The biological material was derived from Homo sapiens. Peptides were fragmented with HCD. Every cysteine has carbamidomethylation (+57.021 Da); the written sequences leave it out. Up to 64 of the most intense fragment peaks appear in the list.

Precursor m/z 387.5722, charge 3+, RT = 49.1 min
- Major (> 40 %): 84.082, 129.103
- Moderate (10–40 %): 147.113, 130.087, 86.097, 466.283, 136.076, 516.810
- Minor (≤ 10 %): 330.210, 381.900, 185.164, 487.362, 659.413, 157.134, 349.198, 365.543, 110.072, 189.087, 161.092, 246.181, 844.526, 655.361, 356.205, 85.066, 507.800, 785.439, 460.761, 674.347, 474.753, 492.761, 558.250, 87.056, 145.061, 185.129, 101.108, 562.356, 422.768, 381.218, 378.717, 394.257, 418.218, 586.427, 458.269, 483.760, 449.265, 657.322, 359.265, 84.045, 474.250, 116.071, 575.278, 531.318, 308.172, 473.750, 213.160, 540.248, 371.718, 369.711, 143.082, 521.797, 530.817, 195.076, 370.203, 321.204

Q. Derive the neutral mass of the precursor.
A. The value is 1159.695 Da, the product of (m/z − 1.00728) and 3.

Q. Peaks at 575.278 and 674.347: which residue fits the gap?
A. The gap comes to 99.069. The residue that fits is valine (V), residue mass 99.068.

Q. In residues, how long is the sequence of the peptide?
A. A total of 11 residues.

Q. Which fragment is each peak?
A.
  147.113 y1
  246.181 y2
  359.265 y3
  487.362 y4
  586.427 y5
  394.257 y7++
  844.526 y8
  422.768 y8++
  466.283 y9++
  516.810 y10++
  575.278 b6
  674.347 b7
  458.269 b9++
  507.800 b10++
  129.103 y1-H2O
  130.087 y1-NH3
  558.250 b6-NH3
  657.322 b7-NH3
  449.265 b9-H2O++
  101.108 a1
  381.900 parent-NH3+++
  84.082 imm. K-NH3
  86.097 imm. L/I
  87.056 imm. N

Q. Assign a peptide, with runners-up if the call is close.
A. KTSGNSVKIVK, probability 0.99

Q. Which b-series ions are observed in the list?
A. b6, b7, b9 and b10.

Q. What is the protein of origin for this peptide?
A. ATP synthase subunit epsilon-like protein, mitochondrial (ATP5F1EP2, Q5VTU8), residues 37 to 47.

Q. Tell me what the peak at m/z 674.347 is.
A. What appears at m/z 674.347 is b7, namely the first 7 residues (KTSGNSV), charge 1+.

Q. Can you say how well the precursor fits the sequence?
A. The mass error is +2.0 ppm, as the calculated m/z is 387.5714.